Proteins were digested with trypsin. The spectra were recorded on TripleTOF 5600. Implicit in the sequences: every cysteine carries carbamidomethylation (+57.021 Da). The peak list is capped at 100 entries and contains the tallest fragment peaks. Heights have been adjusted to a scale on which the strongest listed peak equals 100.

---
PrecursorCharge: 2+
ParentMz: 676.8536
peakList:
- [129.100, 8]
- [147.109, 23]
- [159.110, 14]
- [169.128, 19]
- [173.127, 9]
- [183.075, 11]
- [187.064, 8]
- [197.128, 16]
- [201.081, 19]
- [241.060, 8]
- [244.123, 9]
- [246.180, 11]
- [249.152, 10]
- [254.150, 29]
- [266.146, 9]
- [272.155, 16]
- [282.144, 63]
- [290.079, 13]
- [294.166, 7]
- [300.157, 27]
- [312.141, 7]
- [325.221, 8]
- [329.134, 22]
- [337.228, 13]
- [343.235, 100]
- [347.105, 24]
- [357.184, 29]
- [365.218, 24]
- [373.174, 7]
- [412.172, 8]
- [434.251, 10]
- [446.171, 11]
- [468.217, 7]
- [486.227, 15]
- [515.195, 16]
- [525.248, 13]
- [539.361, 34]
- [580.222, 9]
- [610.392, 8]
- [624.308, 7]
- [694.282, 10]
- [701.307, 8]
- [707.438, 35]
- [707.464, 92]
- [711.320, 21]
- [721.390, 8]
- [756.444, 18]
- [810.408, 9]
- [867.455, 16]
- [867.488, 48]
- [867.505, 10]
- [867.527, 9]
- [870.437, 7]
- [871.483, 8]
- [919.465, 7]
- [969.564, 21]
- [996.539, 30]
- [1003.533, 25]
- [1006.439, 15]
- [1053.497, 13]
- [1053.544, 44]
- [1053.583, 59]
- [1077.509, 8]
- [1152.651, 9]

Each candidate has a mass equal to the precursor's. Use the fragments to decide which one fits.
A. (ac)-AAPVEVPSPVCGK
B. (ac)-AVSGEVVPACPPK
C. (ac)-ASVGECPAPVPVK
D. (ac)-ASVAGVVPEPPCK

C, sequence (ac)-ASVGECPAPVPVK.

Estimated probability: 99%
Interpreted peaks: 183.075 -> b2-H2O, 246.180 -> y2, 272.155 -> a3, 282.144 -> b3-H2O, 300.157 -> b3, 343.235 -> y3, 347.105 -> internal-GEC, 357.184 -> b4, 365.218 -> internal-PAPV, 373.174 -> internal-SVGE, 434.251 -> y8²⁺, 446.171 -> internal-VGEC, 468.217 -> b5-H2O, 486.227 -> b5, 539.361 -> y5, 610.392 -> y6, 707.438 -> y7, 867.488 -> y8, 996.539 -> y9, 1053.544 -> y10